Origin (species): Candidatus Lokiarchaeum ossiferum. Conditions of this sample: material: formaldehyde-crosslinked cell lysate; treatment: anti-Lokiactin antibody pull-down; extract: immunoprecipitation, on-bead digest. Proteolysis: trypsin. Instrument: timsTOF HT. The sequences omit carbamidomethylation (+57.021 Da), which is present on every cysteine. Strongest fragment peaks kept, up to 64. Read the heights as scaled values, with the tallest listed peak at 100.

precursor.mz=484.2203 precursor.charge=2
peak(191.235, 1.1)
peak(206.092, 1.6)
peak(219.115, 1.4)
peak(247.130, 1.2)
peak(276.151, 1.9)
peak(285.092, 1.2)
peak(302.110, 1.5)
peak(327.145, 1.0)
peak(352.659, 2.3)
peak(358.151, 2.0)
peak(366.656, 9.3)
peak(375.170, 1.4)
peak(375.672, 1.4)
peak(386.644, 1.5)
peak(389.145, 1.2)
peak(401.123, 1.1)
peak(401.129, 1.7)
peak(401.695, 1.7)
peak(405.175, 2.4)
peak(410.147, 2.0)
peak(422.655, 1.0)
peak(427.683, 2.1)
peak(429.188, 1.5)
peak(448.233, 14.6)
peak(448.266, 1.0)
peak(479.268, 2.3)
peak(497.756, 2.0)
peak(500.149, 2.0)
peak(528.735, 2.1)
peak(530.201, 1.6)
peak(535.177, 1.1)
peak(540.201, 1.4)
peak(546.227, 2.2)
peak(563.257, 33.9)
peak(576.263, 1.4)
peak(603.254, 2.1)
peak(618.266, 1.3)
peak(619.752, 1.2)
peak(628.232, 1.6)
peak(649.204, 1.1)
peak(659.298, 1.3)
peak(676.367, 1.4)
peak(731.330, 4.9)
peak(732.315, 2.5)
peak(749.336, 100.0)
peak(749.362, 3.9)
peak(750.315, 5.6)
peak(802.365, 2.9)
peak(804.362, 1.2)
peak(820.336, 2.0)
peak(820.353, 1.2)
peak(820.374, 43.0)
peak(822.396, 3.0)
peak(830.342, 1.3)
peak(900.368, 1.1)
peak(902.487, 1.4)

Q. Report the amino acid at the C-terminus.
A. R, that is, arginine.

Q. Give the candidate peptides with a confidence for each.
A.
* FAWDSWR (95%)

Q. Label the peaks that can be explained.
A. 219.115 b2; 366.656 y5-NH3^2; 375.170 y5^2; 389.145 internal-WDS; 448.233 y3; 546.227 y4-NH3; 563.257 y4; 731.330 y5-H2O; 732.315 y5-NH3; 749.336 y5; 802.365 y6-H2O; 820.374 y6

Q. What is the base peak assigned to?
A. Identity of m/z 749.336: y5 - the last 5 residues (WDSWR), charge 1+.